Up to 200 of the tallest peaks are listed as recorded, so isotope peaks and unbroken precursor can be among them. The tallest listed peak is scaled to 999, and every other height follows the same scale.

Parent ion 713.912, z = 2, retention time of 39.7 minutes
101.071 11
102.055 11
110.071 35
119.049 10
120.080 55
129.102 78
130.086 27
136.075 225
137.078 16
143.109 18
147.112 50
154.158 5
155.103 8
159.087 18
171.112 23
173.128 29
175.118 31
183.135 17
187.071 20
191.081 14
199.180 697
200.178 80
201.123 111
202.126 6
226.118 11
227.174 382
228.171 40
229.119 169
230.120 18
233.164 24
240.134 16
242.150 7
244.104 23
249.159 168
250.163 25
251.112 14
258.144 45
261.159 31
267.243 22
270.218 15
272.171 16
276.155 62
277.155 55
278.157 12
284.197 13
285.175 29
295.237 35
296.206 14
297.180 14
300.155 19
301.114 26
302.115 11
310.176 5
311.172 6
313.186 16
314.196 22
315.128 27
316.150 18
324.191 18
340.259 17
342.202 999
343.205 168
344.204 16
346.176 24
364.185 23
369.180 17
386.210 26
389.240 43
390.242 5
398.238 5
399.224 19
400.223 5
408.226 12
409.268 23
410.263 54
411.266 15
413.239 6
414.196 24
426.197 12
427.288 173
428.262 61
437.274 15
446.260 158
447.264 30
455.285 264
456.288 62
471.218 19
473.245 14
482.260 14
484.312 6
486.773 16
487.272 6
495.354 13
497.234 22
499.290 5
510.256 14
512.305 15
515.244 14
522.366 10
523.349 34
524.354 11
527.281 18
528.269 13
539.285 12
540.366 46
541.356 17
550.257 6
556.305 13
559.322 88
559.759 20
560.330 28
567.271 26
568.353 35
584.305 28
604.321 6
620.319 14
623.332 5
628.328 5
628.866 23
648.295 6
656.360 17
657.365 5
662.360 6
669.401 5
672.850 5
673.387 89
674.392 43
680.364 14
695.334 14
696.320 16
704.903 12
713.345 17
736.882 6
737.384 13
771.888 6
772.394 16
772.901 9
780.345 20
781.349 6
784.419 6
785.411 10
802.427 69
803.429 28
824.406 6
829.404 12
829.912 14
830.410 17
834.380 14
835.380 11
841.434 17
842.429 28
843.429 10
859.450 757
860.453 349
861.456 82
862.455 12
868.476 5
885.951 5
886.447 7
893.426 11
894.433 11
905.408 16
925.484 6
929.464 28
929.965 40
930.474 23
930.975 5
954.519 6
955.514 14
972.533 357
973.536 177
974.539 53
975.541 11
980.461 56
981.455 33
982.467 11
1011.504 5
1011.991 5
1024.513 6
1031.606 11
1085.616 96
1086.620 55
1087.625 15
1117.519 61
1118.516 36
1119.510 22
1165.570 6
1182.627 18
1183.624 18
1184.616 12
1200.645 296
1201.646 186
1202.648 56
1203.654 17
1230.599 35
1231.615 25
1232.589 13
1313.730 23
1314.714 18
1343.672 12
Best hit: LLDLLGENLGLEK
Reliability: 0.99
Also possible: -
Modifications: none; Formula: C64H111N15O21; Monoisotopic mass: 1425.8079 Da; Bond coverage: 12 of 12; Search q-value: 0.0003
Peaks accounted for: 102.055 [E immonium] | 129.102 [y1-H2O] | 130.086 [y1-NH3] | 147.112 [y1] | 171.112 [internal-LG] | 187.071 [internal-GE] | 199.180 [a2] | 201.123 [internal-LD-CO] | 202.126 [internal-LD-CO isotope] | 227.174 [b2] | 229.119 [internal-LD] | 230.120 [internal-LD isotope] | 258.144 [y2-H2O] | 276.155 [y2] | 284.197 [internal-LLG] | 300.155 [internal-LGE] | 301.114 [internal-GEN] | 302.115 [internal-GEN isotope] | 324.191 [b3-H2O] | 342.202 [b3] | 343.205 [b3 isotope] | 344.204 [b3 2nd isotope] | 389.240 [y3] | 390.242 [y3 isotope] | 398.238 [internal-NLGL] | 399.224 [internal-DLLG] | 400.223 [internal-DLLG isotope] | 413.239 [internal-LLGE] | 414.196 [internal-LGEN] | 427.288 [a4] | 437.274 [b4-H2O] | 446.260 [y4] | 447.264 [y4 isotope] | 455.285 [b4] | 456.288 [b4 isotope] | 486.773 [y9 2+] | 487.272 [y9 2+ isotope] | 656.360 [y6-NH3] | 657.365 [y6-NH3 isotope] | 673.387 [y6] | 674.392 [y6 isotope] | 704.903 [parent-H2O 2+] | 784.419 [y7-H2O] | 802.427 [y7] | 803.429 [y7 isotope] | 841.434 [y8-H2O] | 842.429 [y8-NH3] | 843.429 [y8-NH3 isotope] | 859.450 [y8] | 860.453 [y8 isotope] | 861.456 [y8 2nd isotope] | 862.455 [y8 3rd isotope] | 868.476 [b8] | 954.519 [y9-H2O] | 955.514 [y9-NH3] | 972.533 [y9] | 973.536 [y9 isotope] | 974.539 [y9 2nd isotope] | 975.541 [y9 3rd isotope] | 1085.616 [y10] | 1086.620 [y10 isotope] | 1087.625 [y10 2nd isotope] | 1182.627 [y11-H2O] | 1183.624 [y11-NH3] | 1200.645 [y11] | 1201.646 [y11 isotope] | 1202.648 [y11 2nd isotope] | 1203.654 [y11 3rd isotope] | 1313.730 [y12]

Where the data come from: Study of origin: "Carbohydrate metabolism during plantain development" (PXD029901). Sample origin: Musa AAB Group. Lyophilized fruit pulp; phenol extraction with ammonium acetate precipitation; 20 µg protein trypsin digested, C18 spin column cleanup; Ultimate 3000 UPLC with Q Exactive Orbitrap; label-free quantification in Progenesis with Mascot search. Experimental condition: material: fruit pulp; extract: phenol extraction, ammonium acetate precipitation, tryptic digest. Protease: trypsin. MS used: Q Exactive.